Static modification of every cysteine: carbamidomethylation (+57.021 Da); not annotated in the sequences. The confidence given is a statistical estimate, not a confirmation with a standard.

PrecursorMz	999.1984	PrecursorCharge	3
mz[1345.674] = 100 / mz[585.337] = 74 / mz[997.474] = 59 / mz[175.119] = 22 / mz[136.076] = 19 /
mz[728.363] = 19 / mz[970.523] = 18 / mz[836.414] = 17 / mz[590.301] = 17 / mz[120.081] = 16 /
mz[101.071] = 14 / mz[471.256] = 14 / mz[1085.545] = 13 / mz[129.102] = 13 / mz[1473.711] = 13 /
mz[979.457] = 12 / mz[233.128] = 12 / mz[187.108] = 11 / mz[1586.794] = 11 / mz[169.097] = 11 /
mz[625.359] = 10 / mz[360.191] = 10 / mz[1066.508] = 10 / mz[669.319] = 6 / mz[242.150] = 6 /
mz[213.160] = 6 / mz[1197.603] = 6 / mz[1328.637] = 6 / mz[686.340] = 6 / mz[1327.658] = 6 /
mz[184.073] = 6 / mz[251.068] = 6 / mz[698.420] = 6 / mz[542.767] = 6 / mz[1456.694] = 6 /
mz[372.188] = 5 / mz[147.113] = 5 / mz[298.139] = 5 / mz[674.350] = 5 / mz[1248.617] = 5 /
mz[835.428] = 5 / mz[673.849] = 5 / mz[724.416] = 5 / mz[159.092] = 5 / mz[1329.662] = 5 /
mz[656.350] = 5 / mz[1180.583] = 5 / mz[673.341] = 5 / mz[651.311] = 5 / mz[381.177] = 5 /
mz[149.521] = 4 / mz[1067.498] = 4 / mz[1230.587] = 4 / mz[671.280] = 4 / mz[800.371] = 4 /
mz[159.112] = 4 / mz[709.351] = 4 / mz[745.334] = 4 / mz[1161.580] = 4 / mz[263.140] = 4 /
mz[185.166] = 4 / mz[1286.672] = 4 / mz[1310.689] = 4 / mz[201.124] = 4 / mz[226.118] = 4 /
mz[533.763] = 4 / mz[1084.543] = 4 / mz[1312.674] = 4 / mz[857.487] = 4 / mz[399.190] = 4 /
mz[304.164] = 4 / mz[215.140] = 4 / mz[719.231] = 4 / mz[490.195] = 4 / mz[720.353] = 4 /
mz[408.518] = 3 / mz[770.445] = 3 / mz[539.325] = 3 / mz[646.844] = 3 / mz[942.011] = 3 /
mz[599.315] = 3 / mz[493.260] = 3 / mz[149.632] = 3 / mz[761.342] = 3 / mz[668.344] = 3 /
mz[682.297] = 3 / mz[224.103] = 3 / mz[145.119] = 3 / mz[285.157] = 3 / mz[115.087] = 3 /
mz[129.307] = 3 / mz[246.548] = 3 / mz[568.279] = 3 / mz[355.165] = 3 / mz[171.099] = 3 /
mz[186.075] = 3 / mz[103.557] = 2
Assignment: SVANVNTPEATLLVIQPYDNSAIPAIER
Certainty: 99%
Elemental formula: C132H215N35O44 | Monoisotopic mass: 2994.5662 Da | Precursor mass error: +2.4 ppm | Cleavages seen: 17 of 27 | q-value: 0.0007 | Source protein: Ribosome-recycling factor, chloroplastic (D9Q98_005499, A0A9D4TM65) | Protein positions: 119-146 | Protein's organism: Chlorella vulgaris | Measured neutral mass: 2994.573 Da | Order taken from the database: S1-V2, A3-N4, N6-T7, P8-T11, N20-A22, P24-I26
Fragment matches: imm Q at 101.071; imm Y at 136.076; a2 at 159.112; b2-H2O at 169.097; y1 at 175.119; int(LV-CO) at 185.166; b2 at 187.108; int(LV) at 213.160; int(TL) at 215.140; int(QP) at 226.118; int(IQ) at 242.150; int(VAN) at 285.157; int(PEA) at 298.139; y2 at 304.164; b4-NH3 at 355.165; b4 at 372.188; int(TPEA) at 399.190; b5 at 471.256; int(PYDN) at 490.195; b6-NH3 at 568.279; y5 at 585.337; b7-H2O at 668.344; b7-NH3 at 669.319; y12²⁺ at 673.341; y12²⁺ 13C at 673.849; y12²⁺ 13C2 at 674.350; b7 at 686.340; y6 at 698.420; y13-H2O²⁺ at 728.363; y9 at 970.523; b11-H2O at 1066.508; b11-NH3 at 1067.498; b11 at 1084.543; y10 at 1085.545; b12-NH3 at 1180.583; b12 at 1197.603; y11-H2O at 1230.587; y11 at 1248.617; b13 at 1310.689; y24²⁺ at 1312.674; y12-H2O at 1327.658; y12-NH3 at 1328.637; y12 at 1345.674; y13-NH3 at 1456.694; y13 at 1473.711; y14 at 1586.794

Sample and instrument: Biological source: Chlorella vulgaris. The sample: material: whole cells; treatment: spark discharge; extract: pellet; time: directly processed. Peptides were produced with trypsin as the protease. Fragmentation: HCD; instrument: Q Exactive.